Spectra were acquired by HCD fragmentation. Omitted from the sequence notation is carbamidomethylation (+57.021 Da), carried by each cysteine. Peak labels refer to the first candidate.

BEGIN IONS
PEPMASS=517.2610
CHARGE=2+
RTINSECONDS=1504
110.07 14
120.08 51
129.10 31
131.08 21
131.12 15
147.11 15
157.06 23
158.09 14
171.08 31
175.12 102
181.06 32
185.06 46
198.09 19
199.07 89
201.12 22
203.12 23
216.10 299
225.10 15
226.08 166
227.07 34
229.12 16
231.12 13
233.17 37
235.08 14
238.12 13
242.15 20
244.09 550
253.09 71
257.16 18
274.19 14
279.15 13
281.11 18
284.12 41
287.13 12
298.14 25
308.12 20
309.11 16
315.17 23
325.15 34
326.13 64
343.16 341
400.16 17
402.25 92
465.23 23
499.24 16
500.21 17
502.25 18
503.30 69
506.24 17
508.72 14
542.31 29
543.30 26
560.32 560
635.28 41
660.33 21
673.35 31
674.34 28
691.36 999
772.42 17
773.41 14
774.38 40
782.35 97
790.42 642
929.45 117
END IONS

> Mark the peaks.
158.09 y1-NH3, 175.12 y1, 201.12 internal EV-CO, 203.12 internal VM-CO, 216.10 a2, 226.08 b2-H2O, 227.07 b2-NH3, 229.12 internal EV, 231.12 internal VM, 244.09 b2, 257.16 y2-NH3, 274.19 y2, 287.13 internal GTGA, 315.17 a3, 325.15 b3-H2O, 326.13 b3-NH3, 343.16 b3, 402.25 y4, 503.30 y5, 542.31 y6-H2O, 543.30 y6-NH3, 560.32 y6, 673.35 y7-H2O, 691.36 y7, 772.42 y8-H2O, 790.42 y8

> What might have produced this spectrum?
NEVMGTGAVR
Reliability: very strong, 99%

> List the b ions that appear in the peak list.
b2 and b3.

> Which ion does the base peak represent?
The peak at m/z 691.36 is assigned to y7, which represents the last 7 residues (MGTGAVR), charge 1+.

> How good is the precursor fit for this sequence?
Using the theoretical m/z of 517.2584, one obtains an error of +5.0 ppm.

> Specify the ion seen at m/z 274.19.
m/z 274.19 is identified as y2, representing the last 2 residues (VR), charge 1+.